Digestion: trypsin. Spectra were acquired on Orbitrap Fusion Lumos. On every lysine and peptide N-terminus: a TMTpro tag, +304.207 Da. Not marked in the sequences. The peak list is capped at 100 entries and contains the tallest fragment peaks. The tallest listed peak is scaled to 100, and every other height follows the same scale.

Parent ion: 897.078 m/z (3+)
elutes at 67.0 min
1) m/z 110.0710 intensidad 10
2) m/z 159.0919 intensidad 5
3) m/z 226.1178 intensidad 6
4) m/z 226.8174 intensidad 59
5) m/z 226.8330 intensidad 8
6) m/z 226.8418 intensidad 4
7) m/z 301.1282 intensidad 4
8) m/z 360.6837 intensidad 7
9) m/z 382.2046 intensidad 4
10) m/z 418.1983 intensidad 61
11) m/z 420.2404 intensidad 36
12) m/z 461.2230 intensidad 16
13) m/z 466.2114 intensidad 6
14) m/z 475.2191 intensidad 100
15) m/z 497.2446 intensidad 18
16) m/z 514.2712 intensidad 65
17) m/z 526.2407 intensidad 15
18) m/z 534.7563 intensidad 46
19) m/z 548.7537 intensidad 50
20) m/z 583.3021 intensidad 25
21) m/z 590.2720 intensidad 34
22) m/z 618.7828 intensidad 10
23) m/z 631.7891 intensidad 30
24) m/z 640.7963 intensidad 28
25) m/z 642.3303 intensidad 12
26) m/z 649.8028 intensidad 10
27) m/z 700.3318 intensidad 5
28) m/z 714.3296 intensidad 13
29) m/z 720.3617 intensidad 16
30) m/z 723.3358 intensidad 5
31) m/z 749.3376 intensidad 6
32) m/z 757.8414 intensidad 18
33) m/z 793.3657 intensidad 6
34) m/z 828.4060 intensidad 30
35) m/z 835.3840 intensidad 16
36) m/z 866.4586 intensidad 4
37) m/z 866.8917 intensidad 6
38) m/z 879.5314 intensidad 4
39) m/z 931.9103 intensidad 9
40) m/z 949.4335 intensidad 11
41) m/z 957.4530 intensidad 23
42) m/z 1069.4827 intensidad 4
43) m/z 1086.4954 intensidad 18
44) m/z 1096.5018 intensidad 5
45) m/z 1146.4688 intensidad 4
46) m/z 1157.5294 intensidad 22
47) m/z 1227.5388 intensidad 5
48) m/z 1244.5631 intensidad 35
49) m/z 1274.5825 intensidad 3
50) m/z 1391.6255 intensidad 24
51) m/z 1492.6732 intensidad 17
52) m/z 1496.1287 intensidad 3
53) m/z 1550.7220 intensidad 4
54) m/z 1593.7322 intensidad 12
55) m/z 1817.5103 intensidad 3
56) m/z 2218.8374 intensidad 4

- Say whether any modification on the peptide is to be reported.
  None to report.

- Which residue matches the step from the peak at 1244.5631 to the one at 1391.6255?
  For a gap of 147.0624, the match is phenylalanine (F), with residue mass 147.0684.

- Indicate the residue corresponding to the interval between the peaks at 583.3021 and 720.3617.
  Peak-to-peak difference 137.0596; matches histidine (H), residue mass 137.0589.

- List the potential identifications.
  DYHDNFTTFSAEEWQPQNR (confidence 99%)

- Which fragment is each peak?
  - immonium H, 110.0710
- immonium W, 159.0919
- QP internal, 226.1178
- YH internal, 301.1282
- b3 2+, 360.6837
- b4 2+, 418.1983
- b1, 420.2404
- b5-H2O 2+, 466.2114
- b5 2+, 475.2191
- y4-NH3, 497.2446
- y4, 514.2712
- b6 2+, 548.7537
- b2, 583.3021
- b7-H2O 2+, 590.2720
- b8-H2O 2+, 640.7963
- y5, 642.3303
- b8 2+, 649.8028
- b9-H2O 2+, 714.3296
- b3, 720.3617
- b9 2+, 723.3358
- b10-H2O 2+, 757.8414
- b11-H2O 2+, 793.3657
- y6, 828.4060
- b4, 835.3840
- b12 2+, 866.8917
- b5, 949.4335
- y7, 957.4530
- y8, 1086.4954
- b6, 1096.5018
- y9, 1157.5294
- y10-NH3, 1227.5388
- y10, 1244.5631
- y11, 1391.6255
- y12, 1492.6732
- y13, 1593.7322

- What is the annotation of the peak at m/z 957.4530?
  At m/z 957.4530 the ion is y7, which denotes the last 7 residues (EWQPQNR), charge 1+.

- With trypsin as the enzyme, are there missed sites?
  No missed cleavages.

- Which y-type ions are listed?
  y4, y5, y6, y7, y8, y9, y10, y11, y12 and y13.